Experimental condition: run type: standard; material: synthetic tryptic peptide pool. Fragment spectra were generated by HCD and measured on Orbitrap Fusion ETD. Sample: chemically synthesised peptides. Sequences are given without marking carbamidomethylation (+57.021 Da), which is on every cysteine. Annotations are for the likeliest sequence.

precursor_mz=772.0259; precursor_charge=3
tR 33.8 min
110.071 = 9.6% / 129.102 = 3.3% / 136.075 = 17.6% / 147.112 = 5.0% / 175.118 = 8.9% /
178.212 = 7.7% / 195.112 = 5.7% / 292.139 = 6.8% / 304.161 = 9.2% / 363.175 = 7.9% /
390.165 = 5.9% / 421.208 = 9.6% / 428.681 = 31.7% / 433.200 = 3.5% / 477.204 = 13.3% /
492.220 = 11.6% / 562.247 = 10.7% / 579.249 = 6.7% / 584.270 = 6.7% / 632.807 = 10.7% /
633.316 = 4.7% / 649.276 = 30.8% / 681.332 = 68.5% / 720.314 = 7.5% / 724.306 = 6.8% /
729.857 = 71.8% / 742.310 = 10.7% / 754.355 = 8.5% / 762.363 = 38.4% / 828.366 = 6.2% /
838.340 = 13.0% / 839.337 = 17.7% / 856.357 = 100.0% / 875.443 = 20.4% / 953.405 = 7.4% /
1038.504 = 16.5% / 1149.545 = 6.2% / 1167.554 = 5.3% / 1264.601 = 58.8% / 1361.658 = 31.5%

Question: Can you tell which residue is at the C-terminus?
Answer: That is arginine (R).

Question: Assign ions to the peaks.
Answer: 175.118 -> y1; 304.161 -> y2; 433.200 -> y3; 562.247 -> y4; 649.276 -> y5; 762.363 -> y6; 875.443 -> y7; 1038.504 -> y8; 1167.554 -> y9; 584.270 -> y9^2; 1264.601 -> y10; 632.807 -> y10^2; 1361.658 -> y11; 681.332 -> y11^2; 729.857 -> y12^2; 292.139 -> b3; 363.175 -> b4; 492.220 -> b5; 579.249 -> b6; 742.310 -> b7; 856.357 -> b8; 428.681 -> b8^2; 953.405 -> b9; 477.204 -> b9^2; 720.314 -> b13^2; 1149.545 -> y9-18; 724.306 -> b7-18; 838.340 -> b8-18; 839.337 -> b8-17; 828.366 -> a8; 195.112 -> internal PP; 390.165 -> internal PEY; 421.208 -> internal PPPE; 110.071 -> Imm-H; 136.075 -> Imm-Y; 633.316 -> y10^2+i

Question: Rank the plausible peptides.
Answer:
#1 PGHAESYNPPPEYLLSEEER	99%

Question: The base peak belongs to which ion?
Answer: m/z 856.357: b8, the first 8 residues (PGHAESYN), charge 1+.

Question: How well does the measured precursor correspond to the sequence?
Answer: We calculate m/z 772.0256, so the error is +0.4 ppm.

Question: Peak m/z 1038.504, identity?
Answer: m/z 1038.504 is assigned as y8, that is, the last 8 residues (YLLSEEER), charge 1+.

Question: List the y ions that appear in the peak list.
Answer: y1, y2, y3, y4, y5, y6, y7, y8, y9, y10, y11 and y12.